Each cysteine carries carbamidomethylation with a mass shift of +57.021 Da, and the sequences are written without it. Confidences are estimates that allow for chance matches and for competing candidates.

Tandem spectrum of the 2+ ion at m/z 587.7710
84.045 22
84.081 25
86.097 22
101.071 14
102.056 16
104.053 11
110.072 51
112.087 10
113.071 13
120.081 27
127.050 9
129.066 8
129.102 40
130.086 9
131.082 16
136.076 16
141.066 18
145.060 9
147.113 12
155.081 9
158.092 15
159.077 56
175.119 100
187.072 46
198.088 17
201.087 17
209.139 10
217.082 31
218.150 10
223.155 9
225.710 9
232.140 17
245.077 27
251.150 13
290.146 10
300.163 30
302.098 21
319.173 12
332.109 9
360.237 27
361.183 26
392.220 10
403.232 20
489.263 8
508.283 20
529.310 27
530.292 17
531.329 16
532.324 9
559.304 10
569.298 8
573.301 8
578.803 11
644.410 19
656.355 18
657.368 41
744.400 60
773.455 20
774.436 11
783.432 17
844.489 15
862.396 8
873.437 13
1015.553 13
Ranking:
- DADESAGPLSGR (high, 99%)
Modified residues: none; Calculated monoisotopic mass: 1173.5262 Da; Precursor error: +1.1 ppm; Cleavages seen: 8 of 11; Measured neutral mass: 1173.527 Da
Peak annotations:
84.045 22 immonium E-H2O
84.081 25 unknown
86.097 22 immonium L/I
101.071 14 unknown
102.056 16 immonium E
104.053 11 unknown
110.072 51 unknown
112.087 10 immonium R-NH3
113.071 13 unknown
120.081 27 unknown
127.050 9 unknown
129.066 8 unknown
129.102 40 unknown
130.086 9 unknown
131.082 16 unknown
136.076 16 unknown
141.066 18 unknown
145.060 9 unknown
147.113 12 unknown
155.081 9 unknown
158.092 15 y1-NH3
159.077 56 a2
175.119 100 y1
187.072 46 b2
198.088 17 unknown
201.087 17 unknown
209.139 10 unknown
217.082 31 unknown
218.150 10 unknown
223.155 9 unknown
225.710 9 unknown
232.140 17 y2
245.077 27 unknown
251.150 13 unknown
290.146 10 unknown
300.163 30 unknown
302.098 21 b3
319.173 12 y3
332.109 9 int. DES
360.237 27 unknown
361.183 26 unknown
392.220 10 unknown
403.232 20 unknown
489.263 8 unknown
508.283 20 unknown
529.310 27 y5
530.292 17 unknown
531.329 16 unknown
532.324 9 unknown
559.304 10 unknown
569.298 8 unknown
573.301 8 unknown
578.803 11 unknown
644.410 19 unknown
656.355 18 unknown
657.368 41 y7
744.400 60 y8
773.455 20 unknown
774.436 11 unknown
783.432 17 unknown
844.489 15 unknown
862.396 8 unknown
873.437 13 y9
1015.553 13 unknown

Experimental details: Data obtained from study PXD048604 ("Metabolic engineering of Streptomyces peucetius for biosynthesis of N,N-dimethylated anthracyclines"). Species: Streptomyces peucetius subsp. caesius. Protein cleavage by trypsin. Data were collected with HCD fragmentation on Q Exactive HF.